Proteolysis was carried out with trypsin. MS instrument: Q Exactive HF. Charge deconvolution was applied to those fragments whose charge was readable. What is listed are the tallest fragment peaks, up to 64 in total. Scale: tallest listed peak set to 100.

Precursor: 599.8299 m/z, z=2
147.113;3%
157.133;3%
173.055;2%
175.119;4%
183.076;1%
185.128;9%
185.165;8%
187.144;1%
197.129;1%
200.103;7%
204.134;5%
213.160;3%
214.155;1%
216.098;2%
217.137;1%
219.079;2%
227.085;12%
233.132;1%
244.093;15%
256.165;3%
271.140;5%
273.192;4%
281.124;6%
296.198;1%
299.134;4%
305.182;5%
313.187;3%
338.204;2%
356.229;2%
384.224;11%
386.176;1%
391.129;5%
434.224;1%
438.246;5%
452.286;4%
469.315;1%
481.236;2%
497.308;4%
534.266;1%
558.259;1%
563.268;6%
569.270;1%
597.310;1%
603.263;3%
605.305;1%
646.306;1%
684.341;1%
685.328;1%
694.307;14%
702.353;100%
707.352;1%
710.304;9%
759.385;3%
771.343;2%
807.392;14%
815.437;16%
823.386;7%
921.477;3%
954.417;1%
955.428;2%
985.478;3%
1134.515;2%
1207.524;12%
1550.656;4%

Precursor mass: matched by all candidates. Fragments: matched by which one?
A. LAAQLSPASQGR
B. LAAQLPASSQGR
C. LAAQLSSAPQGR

B: LAAQLPASSQGR. Ion types: b and y; matched: 7 for A, 9 for B and 7 for C.

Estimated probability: 99%
What each peak is:
157.133: a2+
175.119: y1+
185.128: b2+
200.103: int AQ
216.098: int SQ
256.165: b3+
271.140: int AAQ
313.187: int AQL
356.229: a4+
384.224: b4+
469.315: a5+
497.308: b5+
534.266: y5+
605.305: y6+
684.341: y7-H2O+
685.328: y7-NH3+
702.353: y7+
815.437: y8+